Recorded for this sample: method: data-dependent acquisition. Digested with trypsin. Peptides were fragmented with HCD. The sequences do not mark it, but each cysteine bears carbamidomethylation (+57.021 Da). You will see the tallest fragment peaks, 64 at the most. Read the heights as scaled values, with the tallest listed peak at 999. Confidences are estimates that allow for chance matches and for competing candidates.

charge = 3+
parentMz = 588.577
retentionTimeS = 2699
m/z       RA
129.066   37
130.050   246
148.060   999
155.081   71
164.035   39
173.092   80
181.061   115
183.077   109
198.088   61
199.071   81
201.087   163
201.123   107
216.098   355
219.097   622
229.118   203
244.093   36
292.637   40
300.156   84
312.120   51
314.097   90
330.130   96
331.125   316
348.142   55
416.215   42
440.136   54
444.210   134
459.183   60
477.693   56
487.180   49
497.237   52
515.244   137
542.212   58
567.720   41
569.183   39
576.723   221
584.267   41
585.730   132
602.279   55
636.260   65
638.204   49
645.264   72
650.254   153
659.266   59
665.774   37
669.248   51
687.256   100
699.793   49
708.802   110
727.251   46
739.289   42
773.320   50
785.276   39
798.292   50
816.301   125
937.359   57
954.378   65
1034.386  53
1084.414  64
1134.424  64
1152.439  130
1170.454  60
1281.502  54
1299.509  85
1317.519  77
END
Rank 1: SQDLASQAEESFVEAE + an aluminium ion in place of three protons (+23.958 Da) (site open)
Reliability: very likely, 90%
Measured neutral mass: 1762.709 Da
Assignments: 148.060 -> y1, 219.097 -> y2, 348.142 -> y3, 1034.386 -> y9, 216.098 -> b2, 331.125 -> b3, 444.210 -> b4, 515.244 -> b5, 602.279 -> b6, 954.378 -> b9, 1170.454 -> b11, 1317.519 -> b12, 130.050 -> y1-18, 201.087 -> y2-18, 330.130 -> y3-18, 198.088 -> b2-18, 199.071 -> b2-17, 314.097 -> b3-17, 497.237 -> b5-18, 584.267 -> b6-18, 1152.439 -> b11-18, 1299.509 -> b12-18, 416.215 -> a4, 201.123 -> DL-28 internal, 229.118 -> DL internal, 244.093 -> QD internal, 300.156 -> DLA internal, 440.136 -> SQAE(+23.96) internal